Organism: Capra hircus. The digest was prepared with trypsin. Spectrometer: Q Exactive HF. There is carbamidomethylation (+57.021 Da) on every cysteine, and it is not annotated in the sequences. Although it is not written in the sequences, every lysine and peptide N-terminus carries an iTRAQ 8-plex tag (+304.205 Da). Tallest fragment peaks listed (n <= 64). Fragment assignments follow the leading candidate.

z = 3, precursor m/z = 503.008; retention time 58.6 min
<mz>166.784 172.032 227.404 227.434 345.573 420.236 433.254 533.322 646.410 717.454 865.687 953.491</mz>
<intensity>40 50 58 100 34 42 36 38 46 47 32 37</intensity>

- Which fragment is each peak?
  420.236 -> b1 | 533.322 -> b2 | 646.410 -> b3 | 717.454 -> b4

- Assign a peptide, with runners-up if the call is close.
  DIIALLLK
Certainty: fairly confident, 95%